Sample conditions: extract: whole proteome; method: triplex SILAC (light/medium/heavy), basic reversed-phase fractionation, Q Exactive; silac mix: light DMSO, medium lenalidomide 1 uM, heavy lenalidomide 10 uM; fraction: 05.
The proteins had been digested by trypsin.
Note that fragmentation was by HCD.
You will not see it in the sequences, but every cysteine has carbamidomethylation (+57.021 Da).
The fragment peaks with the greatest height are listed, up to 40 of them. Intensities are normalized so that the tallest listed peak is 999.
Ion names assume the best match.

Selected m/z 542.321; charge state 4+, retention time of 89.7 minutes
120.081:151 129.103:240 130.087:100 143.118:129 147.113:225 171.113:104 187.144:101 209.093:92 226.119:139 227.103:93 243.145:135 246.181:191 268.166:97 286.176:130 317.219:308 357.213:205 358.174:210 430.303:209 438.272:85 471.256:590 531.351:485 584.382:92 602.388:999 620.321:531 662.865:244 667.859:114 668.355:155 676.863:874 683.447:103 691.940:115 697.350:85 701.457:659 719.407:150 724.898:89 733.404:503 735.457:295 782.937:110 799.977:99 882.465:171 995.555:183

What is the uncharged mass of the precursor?
It is 2165.255 Da, since (m/z − 1.00728) × 4 gives that value.

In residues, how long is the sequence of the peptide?
Its length is 20 residues.

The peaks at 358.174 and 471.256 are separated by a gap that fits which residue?
Taking the difference yields 113.082, in agreement with leucine or isoleucine (L/I), residue mass 113.084.

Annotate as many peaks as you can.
{"y1 +K": 147.113, "y2 +V": 246.181, "y3 +A": 317.219, "y4 +I": 430.303, "y5 +T": 531.351, "y6 +A": 602.388, "y7 +V": 701.457, "y13^2+": 691.940, "y14^2+ +S": 735.457, "y15^2+ +E": 799.977, "b2 +NK": 243.145, "b3 +D": 358.174, "b4 +L": 471.256, "b6 +PE": 697.350, "b11^2+": 620.321, "b12^2+ +L": 676.863, "b13^2+ +I": 733.404, "b14^2+ +V": 782.937, "y1-H2O": 129.103, "y1-NH3": 130.087, "y6-H2O": 584.382, "y7-H2O": 683.447, "b2-NH3": 226.119, "b12-H2O^2+": 667.859, "b12-NH3^2+": 668.355, "b13-NH3^2+": 724.898, "internal-VA-CO": 143.118, "internal-VA": 171.113, "internal-PE-H2O": 209.093, "internal-PE": 227.103, "internal-ATI-H2O": 268.166, "internal-ATI": 286.176, "internal-KDL": 357.213}

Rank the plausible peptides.
  NKDLPESALRDLIVATIAVK (almost certain, 99%)

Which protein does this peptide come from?
Bifunctional purine biosynthesis protein ATIC (ATIC, P31939), residues 407 to 426.

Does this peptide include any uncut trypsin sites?
Missed after K2 and R10; count 2.